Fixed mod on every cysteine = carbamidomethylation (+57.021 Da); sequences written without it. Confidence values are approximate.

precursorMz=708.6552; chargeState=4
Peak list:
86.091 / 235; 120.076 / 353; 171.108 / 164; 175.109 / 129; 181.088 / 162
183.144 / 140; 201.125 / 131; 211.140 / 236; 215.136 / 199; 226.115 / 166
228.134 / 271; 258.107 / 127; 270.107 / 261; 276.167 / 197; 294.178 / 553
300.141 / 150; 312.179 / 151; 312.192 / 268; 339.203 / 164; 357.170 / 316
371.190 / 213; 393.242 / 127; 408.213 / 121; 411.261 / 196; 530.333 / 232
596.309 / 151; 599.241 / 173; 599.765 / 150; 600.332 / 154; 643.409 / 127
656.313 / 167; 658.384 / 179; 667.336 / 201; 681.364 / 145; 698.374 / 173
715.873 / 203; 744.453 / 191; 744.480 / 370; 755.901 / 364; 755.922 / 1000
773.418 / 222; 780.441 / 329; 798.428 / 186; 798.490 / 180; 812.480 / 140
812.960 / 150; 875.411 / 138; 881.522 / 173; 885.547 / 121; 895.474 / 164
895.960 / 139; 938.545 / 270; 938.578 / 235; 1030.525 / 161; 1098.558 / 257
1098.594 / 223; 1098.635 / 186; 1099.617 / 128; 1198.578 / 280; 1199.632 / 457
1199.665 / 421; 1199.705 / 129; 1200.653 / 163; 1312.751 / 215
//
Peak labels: 530.33: y4; 643.41: y5 +I; 744.45: y6 +T; 881.52: y7 +H; 938.55: y8 +G; 1098.56: y9 +C; 1199.63: y10 +T; 755.90: y13++ +PTI; 228.13: b2 +VQ; 357.17: b3 +E; 798.43: b8; 895.47: b9 +P; 698.37: y12-H2O++; 294.18: internal-PLT-H2O; 312.19: internal-PLT; 371.19: internal-QEL
Sequence: VQELGLSAPLTVLPTITCGHTIEILR (prob. 90%)
Modified residues: only the fixed ones
Error: +10.2 ppm
Bonds covered: 12 of 25
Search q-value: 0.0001
Protein's organism: Homo sapiens
Residues whose order the peaks leave open: V1-Q2, L4-A8, L10-L13, P14-I16, E23-R26

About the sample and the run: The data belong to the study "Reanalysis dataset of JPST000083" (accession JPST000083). Material from Homo sapiens was analysed. iPSC protein digest analysed without prefractionation on a two-meter monolithic silica C18 capillary column coupled to a TripleTOF 5600; data searched with ProteinPilot, X!Tandem and Comet against UniProt/Swiss-Prot human. The sample: strain: 414C2 induced pluripotent stem cell line; material: cells. Protein cleavage by trypsin. Instrument of acquisition: TripleTOF 5600.